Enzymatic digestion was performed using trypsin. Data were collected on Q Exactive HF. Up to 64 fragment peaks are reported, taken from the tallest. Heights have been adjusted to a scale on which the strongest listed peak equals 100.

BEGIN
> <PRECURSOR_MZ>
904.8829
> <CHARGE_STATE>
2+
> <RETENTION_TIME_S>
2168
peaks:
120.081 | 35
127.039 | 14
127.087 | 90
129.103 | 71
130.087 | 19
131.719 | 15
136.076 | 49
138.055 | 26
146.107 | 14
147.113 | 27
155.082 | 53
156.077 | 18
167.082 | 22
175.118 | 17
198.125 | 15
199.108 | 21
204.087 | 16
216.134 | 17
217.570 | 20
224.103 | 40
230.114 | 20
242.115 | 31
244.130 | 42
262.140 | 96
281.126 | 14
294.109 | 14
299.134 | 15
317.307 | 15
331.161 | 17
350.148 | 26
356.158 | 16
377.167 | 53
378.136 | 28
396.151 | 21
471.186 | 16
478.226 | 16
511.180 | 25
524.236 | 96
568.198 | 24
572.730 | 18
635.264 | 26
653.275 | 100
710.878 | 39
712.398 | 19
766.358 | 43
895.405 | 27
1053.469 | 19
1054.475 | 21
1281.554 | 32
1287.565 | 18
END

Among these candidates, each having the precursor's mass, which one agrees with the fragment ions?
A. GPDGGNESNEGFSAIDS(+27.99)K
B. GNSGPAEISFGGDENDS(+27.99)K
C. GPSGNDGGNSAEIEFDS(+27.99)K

Option: C; peptide: GPSGNDGGNSAEIEFDS(+27.99)K.

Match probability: 90%
Peaks accounted for:
- 653.28: y5
- 524.24: y4
- 262.14: y2
- 127.09: a2
- 129.10: y1-H2O
- 377.17: y3
- 155.08: b2
- 766.36: y6
- 244.13: y2-H2O
- 224.10: b3-H2O
- 120.08: imm F
- 1281.55: y12
- 242.12: b3
- 895.41: y7
- 147.11: y1
- 635.26: y5-H2O
- 511.18: b6-NH3
- 568.20: b7-NH3
- 1054.48: y9 13C
- 396.15: b5-NH3
- 1053.47: y9
- 130.09: y1-NH3
- 471.19: int. PSGND
- 356.16: int. PSGN
- 299.13: b4
- 281.13: b4-H2O